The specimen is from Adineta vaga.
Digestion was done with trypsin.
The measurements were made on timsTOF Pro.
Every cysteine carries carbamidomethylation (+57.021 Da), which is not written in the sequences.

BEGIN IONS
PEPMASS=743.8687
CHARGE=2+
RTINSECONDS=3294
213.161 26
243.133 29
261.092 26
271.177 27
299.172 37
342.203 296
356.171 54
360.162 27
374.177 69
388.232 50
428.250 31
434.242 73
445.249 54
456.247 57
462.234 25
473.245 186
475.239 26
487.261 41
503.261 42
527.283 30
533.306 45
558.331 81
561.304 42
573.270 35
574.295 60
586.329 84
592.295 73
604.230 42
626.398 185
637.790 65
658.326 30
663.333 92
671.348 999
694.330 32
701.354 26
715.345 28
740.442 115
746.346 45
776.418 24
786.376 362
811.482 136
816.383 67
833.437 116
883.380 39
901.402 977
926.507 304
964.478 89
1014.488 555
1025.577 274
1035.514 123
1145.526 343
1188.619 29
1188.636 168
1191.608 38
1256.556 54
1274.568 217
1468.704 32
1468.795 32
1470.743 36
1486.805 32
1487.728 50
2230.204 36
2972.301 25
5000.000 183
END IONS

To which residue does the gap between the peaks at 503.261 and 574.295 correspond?
The interval measures 71.034 and matches alanine (A), residue mass 71.037.

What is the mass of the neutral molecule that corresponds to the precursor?
The calculation (m/z − 1.00728) × 2 returns 1485.723 Da.

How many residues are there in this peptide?
13 residues long.

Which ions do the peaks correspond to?
388.23 y3, 503.26 y4, 574.30 y5, 671.35 y6, 786.38 y7, 901.40 y8, 1014.49 y9, 1145.53 y10, 573.27 y10(2+), 1274.57 y11, 637.79 y11(2+), 694.33 y12(2+), 213.16 b2, 342.20 b3, 473.25 b4, 586.33 b5, 701.35 b6, 816.38 b7, 1256.56 y11-18, 445.25 a4, 558.33 a5, 243.13 int IE, 261.09 int EM, 360.16 int MID, 374.18 int IEM, 487.26 int IEMI

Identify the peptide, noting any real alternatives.
VIEMIDDPADNVR
Certainty: 0.99

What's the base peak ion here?
m/z 671.348 = y6; the last 6 residues (PADNVR), charge 1+.

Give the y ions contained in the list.
y3, y4, y5, y6, y7, y8, y9, y10, y11 and y12.